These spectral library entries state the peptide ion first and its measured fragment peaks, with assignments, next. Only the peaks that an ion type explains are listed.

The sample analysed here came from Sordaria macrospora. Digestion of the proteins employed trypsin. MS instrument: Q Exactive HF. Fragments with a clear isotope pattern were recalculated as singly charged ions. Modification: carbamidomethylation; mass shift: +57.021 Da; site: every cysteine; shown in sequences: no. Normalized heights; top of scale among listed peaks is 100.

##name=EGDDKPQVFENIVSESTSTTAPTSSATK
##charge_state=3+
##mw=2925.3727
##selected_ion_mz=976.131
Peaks
217.082|12 (internal-SE)
226.083|6 (internal-EN-H2O)
226.119|16 (internal-PQ)
228.136|3 (internal-QV)
230.150|3 (y2-H2O)
244.094|11 (internal-EN)
248.160|5 (y2)
249.124|6 (internal-FE-CO)
277.119|13 (internal-FE)
286.103|10 (internal-SES-H2O)
304.113|4 (internal-SES)
319.198|5 (y3)
325.188|6 (internal-PQV)
357.179|4 (internal-ENI)
372.693|2 (y8-H2O^2)
391.161|20 (internal-FEN)
406.230|13 (y4)
426.197|3 (b8-H2O^2)
493.261|10 (y5)
673.354|4 (y7-H2O)
691.362|100 (y7)
715.345|6 (internal-PQVFEN)
762.401|46 (y8)
851.386|14 (b8-H2O)
863.445|35 (y9)
869.400|22 (b8)
964.494|46 (y10)
1051.525|37 (y11)
1145.510|3 (b10)
1152.568|18 (y12)
1239.594|14 (y13)
1259.544|6 (b11)
1372.645|3 (b12)
1455.681|5 (y15)
1554.739|3 (y16)
END
Estimated probability: 0.99

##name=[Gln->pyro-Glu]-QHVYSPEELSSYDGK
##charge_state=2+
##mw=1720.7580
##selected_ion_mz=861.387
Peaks
129.103|4 (y1-H2O)
136.076|4 (imm. Y)
186.124|2 (y2-H2O)
204.135|10 (y2)
221.103|22 (a2)
249.099|100 (b2)
319.165|2 (y3)
320.173|11 (a3)
348.167|60 (b3)
356.144|2 (internal-PEE)
483.235|4 (a4)
511.231|4 (b4)
569.257|3 (y5)
570.271|2 (a5)
580.253|9 (b5-H2O)
598.264|3 (b5)
656.290|9 (y6)
769.376|2 (y7)
1124.523|21 (y10)
1211.537|8 (y11)
END
Estimated probability: 0.99

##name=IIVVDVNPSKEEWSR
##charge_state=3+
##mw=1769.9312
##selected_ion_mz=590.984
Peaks
157.098|4 (internal-PS-CO)
159.090|3 (imm. W)
171.149|21 (internal-VV-CO)
175.119|23 (y1)
185.093|4 (internal-PS)
185.165|5 (internal-IV-CO)
186.125|3 (internal-VN-CO)
187.108|18 (internal-VD-CO)
199.145|13 (internal-VV)
199.181|100 (a2)
212.103|4 (internal-NP)
213.161|3 (internal-IV)
214.118|4 (internal-VN)
215.103|14 (internal-VD)
227.176|35 (b2)
314.171|30 (internal-VVD)
448.230|4 (y3)
577.272|3 (y4)
706.316|5 (y5)
921.449|3 (y7)
1018.495|29 (y8)
1132.550|3 (y9)
END
Estimated probability: 0.99